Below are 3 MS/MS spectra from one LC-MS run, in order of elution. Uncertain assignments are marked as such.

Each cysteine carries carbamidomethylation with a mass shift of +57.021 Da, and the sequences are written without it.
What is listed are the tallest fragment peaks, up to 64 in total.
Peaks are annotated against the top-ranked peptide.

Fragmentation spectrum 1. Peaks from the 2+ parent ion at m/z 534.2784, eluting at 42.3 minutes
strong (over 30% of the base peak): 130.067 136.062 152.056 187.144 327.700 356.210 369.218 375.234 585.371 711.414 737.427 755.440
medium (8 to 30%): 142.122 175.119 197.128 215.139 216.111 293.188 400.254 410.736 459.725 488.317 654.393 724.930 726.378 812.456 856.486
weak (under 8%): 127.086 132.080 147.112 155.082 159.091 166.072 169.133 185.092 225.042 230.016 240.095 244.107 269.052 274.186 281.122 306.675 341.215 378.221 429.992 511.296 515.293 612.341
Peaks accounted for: 175.12 [y1], 187.14 [a2], 197.13 [b2-18], 215.14 [b2], 269.05 [int TS(ph)], 274.19 [y2], 293.19 [y5^2], 327.70 [y6-98^2], 375.23 [y3], 378.22 [y7-98^2], 488.32 [y4], 585.37 [y5], 654.39 [y6-98], 755.44 [y7-98], 856.49 [y8-98]
Proposed peptides:
1. ITTS(ph)PITVR, probability 99%
Chemical formula: C43H79N12O17P; Observed mass: 1066.542 Da; Termini: one end was not made by the enzyme

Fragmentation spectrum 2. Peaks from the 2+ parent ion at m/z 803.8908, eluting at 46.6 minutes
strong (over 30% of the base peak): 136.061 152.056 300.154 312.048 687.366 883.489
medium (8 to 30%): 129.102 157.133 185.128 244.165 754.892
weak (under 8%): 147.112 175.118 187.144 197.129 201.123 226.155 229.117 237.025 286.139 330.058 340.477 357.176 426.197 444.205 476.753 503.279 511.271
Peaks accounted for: 129.10 [y1-18], 147.11 [y1], 157.13 [a2], 185.13 [b2], 197.13 [int PV], 201.12 [int LD-28], 226.16 [y2-18], 229.12 [int LD], 244.17 [y2], 286.14 [int DLG], 300.15 [b3], 357.18 [int STAP], 444.21 [int PSSTA], 476.75 [y10-98^2], 503.28 [y5], 687.37 [y7], 754.89 [precursor-98^2], 883.49 [y9]
Proposed peptides:
1. ALDLGSS(ph)PVPSSTAPK, probability 80%
2. ALDLGS(ph)SPVPSSTAPK, probability 10%
Observed mass: 1605.767 Da

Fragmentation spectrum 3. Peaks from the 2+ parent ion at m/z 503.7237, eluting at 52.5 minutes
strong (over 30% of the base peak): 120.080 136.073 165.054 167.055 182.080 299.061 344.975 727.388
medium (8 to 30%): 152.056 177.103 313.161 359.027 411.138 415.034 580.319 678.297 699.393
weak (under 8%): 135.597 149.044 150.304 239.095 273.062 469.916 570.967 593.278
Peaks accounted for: 120.08 [Imm-F], 136.07 [Imm-Y], 182.08 [y1], 313.16 [b3-98], 411.14 [b3], 580.32 [b6-98], 678.30 [b6], 727.39 [b7-98]
Proposed peptides:
1. SRS(ph)PLGFY, probability 60%
2. S(ph)RSPLGFY, probability 20%
Observed mass: 1005.433 Da

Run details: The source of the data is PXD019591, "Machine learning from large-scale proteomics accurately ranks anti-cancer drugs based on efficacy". Sample from Homo sapiens. Experimental condition: material: cancer cell line. The proteins were cleaved with trypsin. Spectra were acquired on Q Exactive Plus.